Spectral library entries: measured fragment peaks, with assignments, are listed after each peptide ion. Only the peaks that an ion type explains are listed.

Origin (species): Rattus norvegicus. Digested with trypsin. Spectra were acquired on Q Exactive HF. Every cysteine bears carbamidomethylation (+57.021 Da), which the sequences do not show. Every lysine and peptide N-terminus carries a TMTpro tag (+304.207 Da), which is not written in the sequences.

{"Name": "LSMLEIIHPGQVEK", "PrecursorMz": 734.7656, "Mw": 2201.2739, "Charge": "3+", "peakList": [[110.071,733,"imm(H)"],[186.087,29,"int. GQ"],[235.119,67,"int. HP"],[243.134,30,"int. LE"],[283.140,144,"int. PGQ"],[305.214,121,"cleaved tag"],[382.208,32,"int. PGQV"],[390.304,33,"a1"],[418.298,157,"b1"],[451.320,399,"y1"],[505.330,76,"b2"],[511.252,29,"int. PGQVE"],[562.352,41,"y2-H2O"],[580.362,247,"y2"],[636.371,185,"b3"],[679.431,173,"y3"],[721.459,42,"a4"],[749.455,261,"b4"],[790.466,29,"y4-NH3"],[807.491,45,"y4"],[850.503,49,"a5"],[864.509,228,"y5"],[878.497,999,"b5"],[943.557,24,"y6-H2O"],[944.538,45,"y6-NH3"],[961.564,962,"y6"],[963.585,64,"a6"],[991.582,750,"b6"],[1076.670,30,"a7"],[1080.611,142,"y7-H2O"],[1081.593,46,"y7-NH3"],[1098.624,135,"y7"],[1104.666,509,"b7"],[1211.708,34,"y8"],[1213.730,24,"a8"],[1241.725,125,"b8"],[1495.866,36,"a11"],[1523.858,59,"b11"],[1751.967,31,"b13"]]}
Confidence in the match: firm, 99%

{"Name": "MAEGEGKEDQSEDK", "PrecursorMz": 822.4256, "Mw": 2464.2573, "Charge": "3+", "peakList": [[305.214,458,"cleaved tag"],[408.260,108,"a1"],[436.255,410,"b1"],[451.320,999,"y1"],[507.292,211,"b2"],[566.347,200,"y2"],[636.335,302,"b3"],[693.356,85,"b4"],[695.390,141,"y3"],[782.422,287,"y4"],[885.951,91,"b11++"],[892.467,72,"y5-H2O"],[893.454,175,"y5-NH3"],[910.480,423,"y5"],[1025.507,236,"y6"],[1311.724,118,"b7"],[1440.763,168,"b8"],[1555.793,796,"b9"],[1683.850,149,"b10"],[1829.932,328,"y11"],[1958.979,143,"y12"],[2014.952,547,"b13"]]}
Confidence in the match: firm, 99%

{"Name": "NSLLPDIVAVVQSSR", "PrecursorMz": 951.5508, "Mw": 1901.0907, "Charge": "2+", "peakList": [[175.119,50,"y1"],[305.215,45,"cleaved tag"],[326.171,11,"int. LPD"],[419.258,46,"b1"],[477.242,11,"y4"],[478.294,12,"a2"],[496.277,14,"int. PDIVA"],[506.290,59,"b2"],[576.310,17,"y5"],[591.379,38,"a3"],[595.346,11,"int. PDIVAV"],[601.363,15,"b3-H2O"],[619.374,131,"b3"],[675.379,13,"y6"],[704.463,24,"a4"],[732.458,197,"b4"],[746.415,34,"y7"],[845.485,26,"y8"],[942.550,27,"prec-H2O++"],[958.569,175,"y9"],[1057.621,39,"b7"],[1073.596,15,"y10"],[1156.691,37,"b8"],[1170.649,349,"y11"],[1227.730,19,"b9"],[1283.734,92,"y12"],[1326.801,10,"b10"],[1396.818,42,"y13"],[1483.848,74,"y14"],[1902.100,999,"prec"]]}
Confidence in the match: firm, 99%

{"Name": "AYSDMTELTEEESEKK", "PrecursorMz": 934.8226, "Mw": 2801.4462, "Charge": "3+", "peakList": [[305.214,65,"cleaved tag"],[348.256,26,"a1"],[376.251,110,"b1"],[451.320,90,"y1"],[511.320,13,"a2"],[539.315,65,"b2"],[626.347,32,"b3"],[741.374,187,"b4"],[872.414,85,"b5"],[883.622,68,"y2"],[955.451,60,"b6-H2O"],[973.461,79,"b6"],[1012.664,34,"y3"],[1074.510,13,"a7"],[1084.493,47,"b7-H2O"],[1099.696,119,"y4"],[1102.504,134,"b7"],[1215.589,70,"b8"],[1228.739,74,"y5"],[1298.628,26,"b9-H2O"],[1316.636,42,"b9"],[1339.773,12,"y6-H2O"],[1357.783,73,"y6"],[1445.679,22,"b10"],[1468.809,11,"y7-H2O"],[1486.824,53,"y7"],[1574.722,21,"b11"],[1587.872,82,"y8"],[1700.954,55,"y9"],[1703.763,16,"b12"],[1830.003,23,"y10"],[1931.047,25,"y11"],[2062.087,53,"y12"],[2177.116,16,"y13"],[2264.147,29,"y14"],[2324.139,11,"a15"],[2352.139,47,"b15"],[2427.208,50,"y15"],[2802.453,999,"prec"]]}
Confidence in the match: firm, 99%

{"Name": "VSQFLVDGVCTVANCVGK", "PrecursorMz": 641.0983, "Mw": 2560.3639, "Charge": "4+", "peakList": [[120.081,480,"imm(F)"],[173.128,14,"int. TV-CO"],[186.087,17,"int. AN"],[201.123,14,"int. TV"],[215.103,13,"int. VD"],[244.075,40,"int. CT-H2O"],[262.086,28,"int. CT"],[272.124,66,"int. VDG"],[275.081,22,"int. NC"],[305.214,39,"cleaved tag"],[317.127,21,"int. GVC"],[328.187,15,"int. LVD"],[343.144,50,"int. VCT-H2O"],[346.118,22,"int. ANC"],[361.154,38,"int. VCT"],[404.283,110,"b1"],[432.155,15,"int. DGVC"],[432.191,20,"int. CTVA"],[451.320,132,"y1"],[473.304,32,"b2-H2O"],[490.331,26,"y2-H2O"],[491.315,48,"b2"],[508.341,830,"y2"],[591.379,35,"a3"],[601.363,115,"b3-H2O"],[607.410,221,"y3"],[619.374,573,"b3"],[738.448,90,"a4"],[766.441,999,"b4"],[851.532,22,"a5"],[864.458,20,"y5-NH3"],[879.526,399,"b5"],[881.482,118,"y5"],[935.494,29,"y6-NH3"],[952.521,164,"y6"],[978.595,125,"b6"],[1051.589,33,"y7"],[1093.625,43,"b7"],[1150.643,119,"b8"],[1152.636,19,"y8"],[1249.713,37,"b9"]]}
Confidence in the match: firm, 99%

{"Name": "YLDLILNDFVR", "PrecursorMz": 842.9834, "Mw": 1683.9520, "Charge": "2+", "peakList": [[120.081,203,"imm(F)"],[136.076,258,"imm(Y)"],[158.092,31,"y1-NH3"],[175.119,213,"y1"],[257.161,22,"y2-NH3"],[305.214,85,"cleaved tag"],[404.233,25,"y3-NH3"],[421.256,196,"y3"],[440.283,117,"a1"],[468.278,85,"b1"],[519.257,20,"y4-NH3"],[536.283,24,"y4"],[581.362,27,"b2"],[633.300,19,"y5-NH3"],[696.390,165,"b3"],[809.473,145,"b4"],[922.557,113,"b5"],[989.578,318,"y8"],[1035.642,34,"b6"],[1104.606,78,"y9"],[1217.690,86,"y10"],[1264.712,46,"b8"],[1684.958,999,"prec"]]}
Confidence in the match: firm, 99%